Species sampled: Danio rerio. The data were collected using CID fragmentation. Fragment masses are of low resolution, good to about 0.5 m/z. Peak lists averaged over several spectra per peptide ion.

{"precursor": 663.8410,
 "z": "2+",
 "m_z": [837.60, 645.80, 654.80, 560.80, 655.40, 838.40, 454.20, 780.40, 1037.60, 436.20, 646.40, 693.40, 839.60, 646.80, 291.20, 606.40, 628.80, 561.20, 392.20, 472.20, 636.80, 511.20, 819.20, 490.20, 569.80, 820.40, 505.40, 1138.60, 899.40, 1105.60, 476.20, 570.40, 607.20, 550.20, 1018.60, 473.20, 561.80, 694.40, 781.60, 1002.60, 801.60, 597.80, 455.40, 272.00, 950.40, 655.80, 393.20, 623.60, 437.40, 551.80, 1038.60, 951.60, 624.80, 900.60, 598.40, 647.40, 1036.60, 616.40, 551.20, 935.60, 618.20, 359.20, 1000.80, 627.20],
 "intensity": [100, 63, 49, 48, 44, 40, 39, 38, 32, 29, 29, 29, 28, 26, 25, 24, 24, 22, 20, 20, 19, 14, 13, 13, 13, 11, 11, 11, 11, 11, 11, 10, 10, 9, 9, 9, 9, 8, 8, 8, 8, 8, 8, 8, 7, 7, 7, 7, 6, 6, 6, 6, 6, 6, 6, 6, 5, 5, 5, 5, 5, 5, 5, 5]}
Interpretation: STTSLGSSTITSGK (confidence 0.99)
Modified residues: none
Calculated monoisotopic mass: 1325.6674 Da
Bonds covered: 10 of 13
Residues whose order the peaks leave open: S1-T2, S12-K14
Fragment assignments: b3-18 (272.00); y3 (291.20); b4-18 (359.20); y4 (392.20); y4 M+1 (393.20); b5-18 (472.20); b5 (490.20); y5 (505.40); y12-18^2 (560.80); y12^2 (569.80); y6 (606.40); b7-18 (616.40); precursor-18^2 (654.80); y7 (693.40); y7 M+1 (694.40); y8 (780.40); y8 M+1 (781.60); y9 (837.60); y9 M+1 (838.40); b10 (935.60); y10 (950.40); b11-18 (1018.60); b11 (1036.60); y11 (1037.60); y11 M+1 (1038.60); b12-18 (1105.60); y12 (1138.60)